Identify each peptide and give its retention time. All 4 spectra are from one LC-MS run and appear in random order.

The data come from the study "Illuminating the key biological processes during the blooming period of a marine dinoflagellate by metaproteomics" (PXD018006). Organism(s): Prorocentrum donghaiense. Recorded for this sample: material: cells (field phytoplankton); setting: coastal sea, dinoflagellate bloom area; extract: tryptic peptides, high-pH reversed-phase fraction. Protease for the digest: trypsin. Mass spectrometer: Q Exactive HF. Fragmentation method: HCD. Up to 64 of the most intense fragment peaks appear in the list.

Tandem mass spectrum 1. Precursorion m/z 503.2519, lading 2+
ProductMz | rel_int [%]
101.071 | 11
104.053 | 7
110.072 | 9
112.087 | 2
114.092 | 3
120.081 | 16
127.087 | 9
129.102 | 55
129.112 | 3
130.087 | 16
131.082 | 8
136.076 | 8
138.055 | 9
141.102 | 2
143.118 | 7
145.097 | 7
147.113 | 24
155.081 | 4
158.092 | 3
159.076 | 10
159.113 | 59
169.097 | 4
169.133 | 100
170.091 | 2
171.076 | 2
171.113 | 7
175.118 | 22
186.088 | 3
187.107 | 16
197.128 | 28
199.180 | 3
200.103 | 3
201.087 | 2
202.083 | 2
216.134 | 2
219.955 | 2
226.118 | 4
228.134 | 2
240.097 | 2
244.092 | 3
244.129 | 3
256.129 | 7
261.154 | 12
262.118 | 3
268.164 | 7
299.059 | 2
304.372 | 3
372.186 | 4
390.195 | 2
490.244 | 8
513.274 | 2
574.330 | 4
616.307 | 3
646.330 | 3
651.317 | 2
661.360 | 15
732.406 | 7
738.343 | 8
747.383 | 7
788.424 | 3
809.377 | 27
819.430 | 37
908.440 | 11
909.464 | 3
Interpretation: PVASFNENK
Reliability: high
Peak labels: 120.08 [imm(F)] | 129.10 [y1-H2O] | 130.09 [y1-NH3] | 147.11 [y1] | 169.13 [a2] | 197.13 [b2] | 244.13 [y2-NH3] | 261.15 [y2] | 268.16 [b3] | 372.19 [y3-H2O] | 390.20 [y3] | 616.31 [b6] | 651.32 [y5] | 738.34 [y6] | 809.38 [y7] | 908.44 [y8]
RT: 17.3 min

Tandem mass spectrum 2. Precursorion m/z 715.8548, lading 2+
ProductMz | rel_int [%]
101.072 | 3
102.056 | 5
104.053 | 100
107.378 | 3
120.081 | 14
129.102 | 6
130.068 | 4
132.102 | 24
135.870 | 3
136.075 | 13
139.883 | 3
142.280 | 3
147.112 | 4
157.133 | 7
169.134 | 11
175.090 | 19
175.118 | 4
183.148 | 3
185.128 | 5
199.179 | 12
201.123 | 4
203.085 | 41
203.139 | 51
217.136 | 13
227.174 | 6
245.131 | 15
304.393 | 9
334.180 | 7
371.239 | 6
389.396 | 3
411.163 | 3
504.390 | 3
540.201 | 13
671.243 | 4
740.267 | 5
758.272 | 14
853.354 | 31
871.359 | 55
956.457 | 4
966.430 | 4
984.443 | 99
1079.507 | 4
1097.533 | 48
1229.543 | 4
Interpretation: TGDHEMSLLLMAL
Reliability: high
Peak labels: 102.06 [imm(E)] | 104.05 [imm(M)] | 132.10 [y1] | 175.09 [internal MA-CO] | 185.13 [y2-H2O] | 199.18 [internal LL-CO] | 201.12 [internal SL] | 203.09 [internal MA] | 203.14 [y2] | 217.14 [internal LM-CO] | 227.17 [internal LL] | 245.13 [internal LM] | 334.18 [y3] | 411.16 [b4] | 540.20 [b5] | 671.24 [b6] | 740.27 [b7-H2O] | 758.27 [b7] | 853.35 [b8-H2O] | 871.36 [b8] | 966.43 [b9-H2O] | 984.44 [b9] | 1079.51 [b10-H2O] | 1097.53 [b10]
RT: 55.3 min

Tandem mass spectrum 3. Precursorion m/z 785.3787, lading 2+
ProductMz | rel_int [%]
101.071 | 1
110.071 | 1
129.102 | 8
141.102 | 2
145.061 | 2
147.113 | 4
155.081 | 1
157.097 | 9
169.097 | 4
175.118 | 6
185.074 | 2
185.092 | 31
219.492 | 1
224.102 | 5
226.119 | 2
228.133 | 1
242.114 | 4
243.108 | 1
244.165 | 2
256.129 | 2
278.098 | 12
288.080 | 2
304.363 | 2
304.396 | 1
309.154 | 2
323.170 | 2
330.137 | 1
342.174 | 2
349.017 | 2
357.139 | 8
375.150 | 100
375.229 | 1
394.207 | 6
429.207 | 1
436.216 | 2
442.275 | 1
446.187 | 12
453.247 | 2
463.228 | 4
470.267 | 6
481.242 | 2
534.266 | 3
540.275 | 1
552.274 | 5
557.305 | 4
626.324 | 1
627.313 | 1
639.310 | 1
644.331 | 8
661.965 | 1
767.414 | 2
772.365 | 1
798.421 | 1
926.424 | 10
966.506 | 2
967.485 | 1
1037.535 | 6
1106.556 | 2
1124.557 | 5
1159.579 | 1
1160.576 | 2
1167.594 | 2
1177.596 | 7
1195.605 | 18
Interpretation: KNQVSSPGPAASAPSGD
Reliability: high
Peak labels: 101.07 [imm(Q)] | 141.10 [internal PA-CO] | 145.06 [internal SG] | 155.08 [internal PG] | 157.10 [internal SP-CO] | 169.10 [internal PA] | 185.09 [internal SP] | 224.10 [internal SPG-H2O] | 226.12 [b2-NH3] | 228.13 [internal QV] | 242.11 [internal SPG] | 243.11 [internal NQ] | 256.13 [internal SAP] | 278.10 [y3] | 323.17 [internal PGPA] | 342.17 [internal NQV] | 357.14 [y4-H2O] | 375.15 [y4] | 394.21 [internal PGPAA] | 429.21 [internal NQVS] | 442.28 [a4] | 446.19 [y5] | 453.25 [b4-NH3] | 470.27 [b4] | 481.24 [internal PGPAAS] | 540.28 [b5-NH3] | 557.31 [b5] | 626.32 [b6-H2O] | 627.31 [b6-NH3] | 644.33 [b6] | 798.42 [b8] | 926.42 [y11] | 966.51 [b10] | 1037.54 [b11] | 1106.56 [b12-H2O] | 1124.56 [b12] | 1177.60 [b13-H2O] | 1195.61 [b13]
RT: 15.7 min

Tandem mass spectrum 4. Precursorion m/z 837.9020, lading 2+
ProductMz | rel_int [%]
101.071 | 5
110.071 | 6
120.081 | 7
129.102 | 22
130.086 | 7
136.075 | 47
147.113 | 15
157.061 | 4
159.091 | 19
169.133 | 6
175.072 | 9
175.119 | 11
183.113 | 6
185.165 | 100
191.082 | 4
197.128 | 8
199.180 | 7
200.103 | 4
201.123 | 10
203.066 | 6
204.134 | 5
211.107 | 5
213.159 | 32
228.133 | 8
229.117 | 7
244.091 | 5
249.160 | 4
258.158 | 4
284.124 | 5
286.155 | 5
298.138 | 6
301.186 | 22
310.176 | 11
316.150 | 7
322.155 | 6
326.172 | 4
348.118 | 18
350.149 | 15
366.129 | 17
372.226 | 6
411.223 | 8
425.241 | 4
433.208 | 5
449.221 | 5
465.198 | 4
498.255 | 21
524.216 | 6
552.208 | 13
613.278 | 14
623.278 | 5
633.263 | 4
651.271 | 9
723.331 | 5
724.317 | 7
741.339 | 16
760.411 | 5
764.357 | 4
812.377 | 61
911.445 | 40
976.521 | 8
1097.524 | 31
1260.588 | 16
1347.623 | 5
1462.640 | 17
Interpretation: VLN(+0.98)SYWVAQDSTYK
Reliability: high
Peak labels: 101.07 [imm(Q)] | 129.10 [y1-H2O] | 130.09 [y1-NH3] | 136.08 [imm(Y)] | 147.11 [y1] | 159.09 [imm(W)] | 175.07 [internal N(+0.98)S-CO] | 185.17 [a2] | 200.10 [internal AQ] | 201.12 [internal LN(+0.98)-CO] | 203.07 [internal N(+0.98)S] | 213.16 [b2] | 229.12 [internal LN(+0.98)] | 244.09 [internal QD] | 258.16 [internal WV-CO] | 286.16 [internal WV] | 298.14 [internal LN(+0.98)S-H2O] | 310.18 [y2] | 316.15 [internal LN(+0.98)S] | 322.16 [internal YW-CO] | 348.12 [internal N(+0.98)SY-H2O] | 350.15 [internal YW] | 366.13 [internal N(+0.98)SY] | 411.22 [y3] | 498.26 [y4] | 552.21 [internal N(+0.98)SYW] | 613.28 [y5] | 723.33 [y6-H2O] | 724.32 [y6-NH3] | 741.34 [y6] | 764.36 [b6] | 812.38 [y7] | 911.45 [y8] | 1097.52 [y9] | 1260.59 [y10] | 1347.62 [y11] | 1462.64 [y12]
RT: 34.7 min